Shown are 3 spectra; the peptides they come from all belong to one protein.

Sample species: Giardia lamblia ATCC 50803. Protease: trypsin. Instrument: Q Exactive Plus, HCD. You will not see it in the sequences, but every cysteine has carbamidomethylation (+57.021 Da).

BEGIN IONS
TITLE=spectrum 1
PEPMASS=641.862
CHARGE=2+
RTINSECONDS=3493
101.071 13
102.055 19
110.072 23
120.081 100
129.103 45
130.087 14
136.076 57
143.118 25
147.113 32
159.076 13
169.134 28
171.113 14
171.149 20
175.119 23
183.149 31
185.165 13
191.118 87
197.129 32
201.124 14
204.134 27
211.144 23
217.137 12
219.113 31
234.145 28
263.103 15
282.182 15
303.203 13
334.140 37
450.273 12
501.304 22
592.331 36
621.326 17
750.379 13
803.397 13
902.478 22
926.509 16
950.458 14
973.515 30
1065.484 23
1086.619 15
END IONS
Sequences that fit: {"VPLAGCAIGPISK": "99%"}
Peak identities: 129.103 [y1-H2O], 592.331 [y12^2], 197.129 [b2], 147.113 [y1], 973.515 [y10], 234.145 [y2], 169.134 [a2], 902.478 [y9], 501.304 [y5], 282.182 [int. PLA], 130.087 [y1-NH3]
Probable second peptide in the scan: AFDAENADFVGK (2+, m/z 642.30): 204.134 [y2], 219.113 [b2], 303.203 [y3], 334.140 [b3], 450.273 [y4], 750.379 [y7], 950.458 [y9], 1065.484 [y10]

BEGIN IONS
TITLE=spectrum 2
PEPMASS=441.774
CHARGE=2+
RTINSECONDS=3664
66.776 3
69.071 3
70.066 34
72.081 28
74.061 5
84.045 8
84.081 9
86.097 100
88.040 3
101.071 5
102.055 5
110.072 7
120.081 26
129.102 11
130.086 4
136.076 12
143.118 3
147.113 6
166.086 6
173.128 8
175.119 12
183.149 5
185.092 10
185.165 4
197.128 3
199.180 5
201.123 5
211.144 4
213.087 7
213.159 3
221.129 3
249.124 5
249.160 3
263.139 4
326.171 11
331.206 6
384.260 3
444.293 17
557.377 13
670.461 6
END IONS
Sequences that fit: {"DPLIIGVR": "99%"}
Peak identities: 86.097 [immonium L/I], 70.066 [immonium P], 72.081 [immonium V], 444.293 [y4], 557.377 [y5], 175.119 [y1], 326.171 [b3], 185.092 [a2], 213.087 [b2], 670.461 [y6], 331.206 [y3], 183.149 [int. PL-CO], 211.144 [int. PL], 88.040 [a1], 384.260 [y7^2]

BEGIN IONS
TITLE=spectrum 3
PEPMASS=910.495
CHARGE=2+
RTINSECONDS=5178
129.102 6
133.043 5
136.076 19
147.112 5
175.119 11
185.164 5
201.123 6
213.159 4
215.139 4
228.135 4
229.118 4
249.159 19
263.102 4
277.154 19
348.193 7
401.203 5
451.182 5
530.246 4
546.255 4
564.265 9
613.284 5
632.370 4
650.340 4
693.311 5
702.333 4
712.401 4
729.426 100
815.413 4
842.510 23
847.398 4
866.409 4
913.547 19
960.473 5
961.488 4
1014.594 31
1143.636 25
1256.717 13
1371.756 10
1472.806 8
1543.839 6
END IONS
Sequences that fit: {"IYATDLETAIPGSTVLR": "99%"}
Peak identities: 729.426 [y7], 1014.594 [y10], 1143.636 [y11], 842.510 [y8], 277.154 [b2], 913.547 [y9], 136.076 [immonium Y], 249.159 [a2], 1256.717 [y12], 175.119 [y1], 1371.756 [y13], 564.265 [b5], 1472.806 [y14], 348.193 [b3], 1543.839 [y15], 201.123 [int. TV], 451.182 [int. YATD], 401.203 [int. ATDL], 960.473 [b9-H2O], 185.164 [int. VL-CO], 213.159 [int. VL], 546.255 [b5-H2O], 229.118 [int. DL], 712.401 [y7-NH3], 632.370 [y6]

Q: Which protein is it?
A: Eukaryotic translation initiation factor 5B (GL50803_00115239, A8BUL3, Giardia intestinalis).

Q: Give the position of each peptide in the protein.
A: IYATDLETAIPGSTVLR (638-654), VPLAGCAIGPISK (710-722), DPLIIGVR (812-819).

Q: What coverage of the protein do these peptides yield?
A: Of the 926 residues in the protein, the peptides cover 38, or 4%.